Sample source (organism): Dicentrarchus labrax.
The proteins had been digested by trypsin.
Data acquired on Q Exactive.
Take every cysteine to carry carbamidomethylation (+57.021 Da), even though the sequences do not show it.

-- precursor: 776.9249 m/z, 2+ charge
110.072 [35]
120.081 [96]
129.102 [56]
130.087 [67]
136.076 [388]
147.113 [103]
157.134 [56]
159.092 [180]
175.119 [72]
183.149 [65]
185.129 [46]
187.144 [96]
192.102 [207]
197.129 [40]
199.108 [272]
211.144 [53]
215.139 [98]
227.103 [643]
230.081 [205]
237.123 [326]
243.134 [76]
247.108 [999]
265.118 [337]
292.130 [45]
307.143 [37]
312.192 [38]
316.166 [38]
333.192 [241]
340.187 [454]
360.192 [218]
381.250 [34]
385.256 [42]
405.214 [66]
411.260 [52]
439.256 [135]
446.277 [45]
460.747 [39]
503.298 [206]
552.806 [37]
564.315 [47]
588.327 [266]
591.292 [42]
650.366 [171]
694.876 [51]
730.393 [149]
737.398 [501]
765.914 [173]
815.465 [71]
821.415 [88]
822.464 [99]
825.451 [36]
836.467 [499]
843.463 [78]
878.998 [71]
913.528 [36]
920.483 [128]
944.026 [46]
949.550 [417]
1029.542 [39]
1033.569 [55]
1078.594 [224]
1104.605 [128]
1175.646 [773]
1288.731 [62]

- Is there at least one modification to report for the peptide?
  Modifications to report: none.

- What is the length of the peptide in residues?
  Number of residues: 13.

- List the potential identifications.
  YTLPEIVSFGLWK (firm, 99%)

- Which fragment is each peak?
  147.113 -> y1; 333.192 -> y2; 446.277 -> y3; 503.298 -> y4; 650.366 -> y5; 737.398 -> y6; 836.467 -> y7; 949.550 -> y8; 1078.594 -> y9; 1175.646 -> y10; 588.327 -> y10²⁺; 1288.731 -> y11; 265.118 -> b2; 129.102 -> y1-H2O; 130.087 -> y1-NH3; 316.166 -> y2-NH3; 247.108 -> b2-H2O; 360.192 -> b3-H2O; 237.123 -> a2; 183.149 -> int LP-CO; 187.144 -> int TL-CO; 197.129 -> int TL-H2O; 199.108 -> int PE-CO; 211.144 -> int LP; 215.139 -> int TL; 227.103 -> int PE; 243.134 -> int EI; 292.130 -> int SFG; 312.192 -> int TLP; 340.187 -> int LPE; 405.214 -> int SFGL; 439.256 -> int PEIV; 120.081 -> imm(F); 136.076 -> imm(Y); 159.092 -> imm(W)

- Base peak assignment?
  The identity of the m/z 247.108 peak is b2-H2O: the first 2 residues (YT), charge 1+ after loss of water.

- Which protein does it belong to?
  Complement C3 (LOC127354389, A0A8C4HN87), residues 197 to 209.

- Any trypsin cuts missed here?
  Missed sites: 0.